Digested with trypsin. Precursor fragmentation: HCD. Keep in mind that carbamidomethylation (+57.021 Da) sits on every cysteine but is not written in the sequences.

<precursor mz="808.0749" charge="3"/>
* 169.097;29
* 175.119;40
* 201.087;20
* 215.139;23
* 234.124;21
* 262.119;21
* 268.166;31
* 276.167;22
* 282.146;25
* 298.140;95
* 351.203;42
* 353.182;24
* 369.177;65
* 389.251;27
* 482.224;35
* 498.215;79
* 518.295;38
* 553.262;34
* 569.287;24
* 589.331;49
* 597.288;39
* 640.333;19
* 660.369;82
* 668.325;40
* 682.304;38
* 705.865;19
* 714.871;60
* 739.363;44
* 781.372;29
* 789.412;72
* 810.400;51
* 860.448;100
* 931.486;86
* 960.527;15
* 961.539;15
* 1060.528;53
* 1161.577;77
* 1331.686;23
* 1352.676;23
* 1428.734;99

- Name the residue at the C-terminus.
  Arginine, i.e. R.

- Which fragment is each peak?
  175.119 -> y1 +R; 276.167 -> y2 +T; 389.251 -> y3 +L; 518.295 -> y4 +E; 589.331 -> y5 +A; 660.369 -> y6 +A; 789.412 -> y7 +E; 860.448 -> y8 +A; 931.486 -> y9 +A; 1060.528 -> y10 +E; 1161.577 -> y11 +T; 1331.686 -> y13 +GL; 1428.734 -> y14 +P; 714.871 -> y14(2+); 282.146 -> b3 +[Acetyl]-AAP; 353.182 -> b4 +A; 482.224 -> b5 +E; 553.262 -> b6 +A; 682.304 -> b7 +E; 781.372 -> b8 +V; 705.865 -> y14-H2O(2+); 169.097 -> AP internal; 201.087 -> AE internal; 215.139 -> LT internal; 268.166 -> PGL internal; 298.140 -> PAE internal; 369.177 -> APAE internal; 597.288 -> PAEAEV internal

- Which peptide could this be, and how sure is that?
  [Acetyl]-AAPAEAEVAAAPGLTEAAEAAELTR (0.99)

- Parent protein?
  Dynein axonemal assembly factor 5 (Dnaaf5, B9EJR8), residues 2 to 26.

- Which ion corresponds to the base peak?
  m/z 860.448 is due to y8, that is, the last 8 residues (AEAAELTR), charge 1+.

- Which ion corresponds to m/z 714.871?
  m/z 714.871 is y14(2+): the last 14 residues (PGLTEAAEAAELTR), charge 2+.